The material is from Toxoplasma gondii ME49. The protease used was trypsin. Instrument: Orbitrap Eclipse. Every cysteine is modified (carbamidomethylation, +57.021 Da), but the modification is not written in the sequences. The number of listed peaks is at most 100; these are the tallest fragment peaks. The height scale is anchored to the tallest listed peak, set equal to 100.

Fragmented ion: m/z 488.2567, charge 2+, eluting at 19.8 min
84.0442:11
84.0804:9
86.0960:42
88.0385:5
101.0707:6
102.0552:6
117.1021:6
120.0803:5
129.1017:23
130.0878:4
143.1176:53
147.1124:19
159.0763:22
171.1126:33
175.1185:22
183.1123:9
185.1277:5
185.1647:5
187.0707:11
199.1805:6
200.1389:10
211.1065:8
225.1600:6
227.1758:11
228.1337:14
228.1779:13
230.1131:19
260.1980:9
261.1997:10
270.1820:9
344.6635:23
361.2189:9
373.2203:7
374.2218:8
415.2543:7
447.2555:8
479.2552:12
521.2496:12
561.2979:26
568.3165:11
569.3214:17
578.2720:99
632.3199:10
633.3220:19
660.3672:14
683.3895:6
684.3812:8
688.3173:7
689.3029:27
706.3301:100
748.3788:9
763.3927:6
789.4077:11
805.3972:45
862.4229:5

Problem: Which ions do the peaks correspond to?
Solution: 84.04 (imm Q-17), 86.10 (imm L/I), 101.07 (imm Q), 143.12 (a2), 171.11 (b2), 175.12 (y1), 200.14 (internal VQ-28), 228.13 (internal VQ), 270.18 (b3), 344.66 (y6-18(2+)), 361.22 (y3), 521.25 (y4), 578.27 (y5), 688.32 (y6-18), 689.30 (y6-17), 706.33 (y6), 805.40 (y7)

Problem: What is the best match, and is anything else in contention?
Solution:
  GLVQGCSVR, 99%